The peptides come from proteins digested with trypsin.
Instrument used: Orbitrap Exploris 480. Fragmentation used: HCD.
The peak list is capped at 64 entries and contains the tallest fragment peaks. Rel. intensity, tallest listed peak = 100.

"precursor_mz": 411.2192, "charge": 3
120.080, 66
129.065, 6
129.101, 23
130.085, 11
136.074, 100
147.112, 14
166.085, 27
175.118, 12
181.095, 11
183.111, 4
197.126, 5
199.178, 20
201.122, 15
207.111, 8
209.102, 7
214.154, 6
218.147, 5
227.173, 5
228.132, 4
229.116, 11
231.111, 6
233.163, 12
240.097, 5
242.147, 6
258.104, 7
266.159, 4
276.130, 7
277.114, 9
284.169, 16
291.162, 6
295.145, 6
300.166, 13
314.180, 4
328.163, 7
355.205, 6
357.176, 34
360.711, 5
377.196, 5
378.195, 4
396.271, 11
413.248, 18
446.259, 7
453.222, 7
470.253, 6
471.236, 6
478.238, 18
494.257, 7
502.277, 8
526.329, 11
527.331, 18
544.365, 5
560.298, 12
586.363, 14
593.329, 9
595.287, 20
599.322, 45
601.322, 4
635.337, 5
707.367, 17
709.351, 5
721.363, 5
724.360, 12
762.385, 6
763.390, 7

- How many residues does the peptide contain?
  Residue count: 10.

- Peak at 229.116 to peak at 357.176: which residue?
  Observed difference: 128.060. Matching residue: glutamine (Q). Residue mass: 128.059.

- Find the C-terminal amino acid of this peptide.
  K, that is, lysine.

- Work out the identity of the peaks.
  147.112 y1 +K; 284.169 y2 +H; 355.205 y3 +A; 502.277 y4 +F; 599.322 y5 +P; 300.166 y5^2; 762.385 y6 +Y; 378.195 y9^3 +EQL; 229.116 b2 +VE; 357.176 b3 +Q; 470.253 b4 +L; 129.101 y1-H2O; 130.085 y1-NH3; 266.159 y2-H2O; 201.122 a2; 209.102 int(AH); 214.154 int(QL-CO); 240.097 int(EQ-H2O); 242.147 int(QL); 258.104 int(EQ); 453.222 int(PFAH); 120.080 Imm-F; 136.074 Imm-Y

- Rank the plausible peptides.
  VEQLYPFAHK
Chance of being right: 99%